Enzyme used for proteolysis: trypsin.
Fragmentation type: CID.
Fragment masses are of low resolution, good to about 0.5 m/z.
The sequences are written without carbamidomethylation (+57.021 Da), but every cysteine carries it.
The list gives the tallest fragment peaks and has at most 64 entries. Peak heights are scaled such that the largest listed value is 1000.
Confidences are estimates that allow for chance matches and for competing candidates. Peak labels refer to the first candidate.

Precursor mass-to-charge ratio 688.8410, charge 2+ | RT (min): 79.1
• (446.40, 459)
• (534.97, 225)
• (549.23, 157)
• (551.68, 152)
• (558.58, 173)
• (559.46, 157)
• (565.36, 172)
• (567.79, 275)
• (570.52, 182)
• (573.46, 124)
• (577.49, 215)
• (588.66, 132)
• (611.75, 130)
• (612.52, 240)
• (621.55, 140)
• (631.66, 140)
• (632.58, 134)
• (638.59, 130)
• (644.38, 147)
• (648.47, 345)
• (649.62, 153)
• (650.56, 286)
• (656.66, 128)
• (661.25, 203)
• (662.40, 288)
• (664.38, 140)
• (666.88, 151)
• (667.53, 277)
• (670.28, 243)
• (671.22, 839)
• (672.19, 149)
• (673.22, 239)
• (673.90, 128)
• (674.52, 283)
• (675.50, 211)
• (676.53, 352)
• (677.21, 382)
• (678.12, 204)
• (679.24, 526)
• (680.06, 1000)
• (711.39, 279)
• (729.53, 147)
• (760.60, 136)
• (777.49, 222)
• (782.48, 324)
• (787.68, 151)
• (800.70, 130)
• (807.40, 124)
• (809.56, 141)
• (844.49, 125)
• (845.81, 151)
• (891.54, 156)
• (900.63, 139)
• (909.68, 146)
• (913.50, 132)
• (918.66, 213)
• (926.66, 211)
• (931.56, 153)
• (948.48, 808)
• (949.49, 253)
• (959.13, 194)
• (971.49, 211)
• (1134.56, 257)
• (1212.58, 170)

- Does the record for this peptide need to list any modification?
  None to report.

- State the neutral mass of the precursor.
  By the relation M = (m/z − 1.00728) × 2, M is 1375.667 Da.

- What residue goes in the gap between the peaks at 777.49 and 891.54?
  The peaks are 114.05 apart, matching asparagine (N) with residue mass 114.04.

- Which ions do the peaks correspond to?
  446.40: y4
577.49: y5
648.47: y6
649.62: y6 isotope
680.06: precursor-H2O²⁺
711.39: b7-H2O
777.49: y7
782.48: b8-H2O
891.54: y8
913.50: b9-H2O
931.56: y9-NH3 or b9
948.48: y9
949.49: y9 isotope
1134.56: y11
1212.58: b12-H2O

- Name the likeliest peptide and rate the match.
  {"ELGEGNEAMSLVK": 0.99}

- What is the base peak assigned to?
  Peak m/z 680.06 -> precursor-H2O²⁺: the whole peptide after loss of water.

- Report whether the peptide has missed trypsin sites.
  Zero.